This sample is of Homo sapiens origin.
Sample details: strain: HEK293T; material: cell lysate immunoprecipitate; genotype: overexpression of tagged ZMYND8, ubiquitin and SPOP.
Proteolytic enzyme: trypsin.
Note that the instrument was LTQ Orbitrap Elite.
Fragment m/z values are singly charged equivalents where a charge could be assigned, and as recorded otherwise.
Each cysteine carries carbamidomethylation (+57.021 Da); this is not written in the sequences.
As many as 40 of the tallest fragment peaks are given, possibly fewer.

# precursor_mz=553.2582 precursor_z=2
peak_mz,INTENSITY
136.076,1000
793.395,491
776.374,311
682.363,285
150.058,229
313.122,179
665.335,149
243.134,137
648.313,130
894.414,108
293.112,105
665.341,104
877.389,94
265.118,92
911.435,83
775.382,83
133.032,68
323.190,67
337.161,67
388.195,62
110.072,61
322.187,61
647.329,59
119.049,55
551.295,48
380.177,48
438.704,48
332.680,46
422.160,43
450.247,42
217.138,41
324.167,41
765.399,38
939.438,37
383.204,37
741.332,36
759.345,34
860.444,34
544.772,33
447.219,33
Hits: {"QAHLTNQYM": 0.99}
Modified residues: none; Molecular formula: C47H72N14O15S; Calculated monoisotopic mass: 1104.5022 Da; Intensity explained: 65%; Backbone bonds with an ion: 6 of 8; Taxon: Homo sapiens; Precursor neutral mass: 1104.502 Da; Residues whose order the peaks leave open: Q1-H3
Ions assigned: y1 at 150.058; y2 at 313.122; b3 at 337.161; b4 at 450.247; b5 at 551.295; b6 at 665.335; b7 at 793.395; b6-H2O at 647.329; b6-NH3 at 648.313; b6-H2O²⁺ at 324.167; b7-H2O at 775.382; b7-NH3 at 776.374; b7-H2O²⁺ at 388.195; b8-NH3 at 939.438; a7 at 765.399; internal-AHL at 322.187; imm H at 110.072; imm Y at 136.076